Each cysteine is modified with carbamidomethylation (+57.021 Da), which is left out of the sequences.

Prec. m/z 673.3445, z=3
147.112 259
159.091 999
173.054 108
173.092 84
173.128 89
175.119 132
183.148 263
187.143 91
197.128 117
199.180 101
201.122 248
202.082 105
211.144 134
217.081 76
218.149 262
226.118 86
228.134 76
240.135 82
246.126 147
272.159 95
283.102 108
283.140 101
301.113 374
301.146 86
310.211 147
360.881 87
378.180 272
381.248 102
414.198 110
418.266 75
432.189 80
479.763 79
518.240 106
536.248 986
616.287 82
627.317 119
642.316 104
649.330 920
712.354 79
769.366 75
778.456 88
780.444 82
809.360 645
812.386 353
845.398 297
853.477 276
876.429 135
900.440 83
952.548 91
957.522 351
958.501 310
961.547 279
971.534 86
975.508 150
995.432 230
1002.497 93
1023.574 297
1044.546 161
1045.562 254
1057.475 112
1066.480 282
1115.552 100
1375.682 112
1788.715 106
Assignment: DGQITKPIVAWCIGTCAK (confidence 0.99)
PTMs: only the fixed ones
Monoisotopic mass: 2017.0125 Da
Intensity explained: 59%
Bonds covered: 13 of 17
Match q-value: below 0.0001
Precursor neutral mass: 2017.012 Da
Order not shown by the fragments: D1-G2, T5-K6, P7-I8, G14-T15
Fragment assignments: 147.112 (y1), 218.149 (y2), 378.180 (y3), 536.248 (y5), 649.330 (y6), 809.360 (y7), 995.432 (y8), 1066.480 (y9), 1375.682 (y12), 173.054 (b2), 301.113 (b3), 414.198 (b4), 853.477 (b8), 952.548 (b9), 1023.574 (b10), 201.122 (y2-NH3), 518.240 (y5-H2O), 283.102 (b3-H2O), 183.148 (PI-CO internal), 211.144 (PI internal), 272.159 (IGT internal), 310.211 (PIV internal), 381.248 (PIVA internal), 432.189 (CIGT internal), 159.091 (imm W)

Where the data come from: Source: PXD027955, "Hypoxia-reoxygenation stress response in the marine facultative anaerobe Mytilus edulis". The analysed material came from Mytilus edulis. Proteins were digested with trypsin. Source instrument: Q Exactive.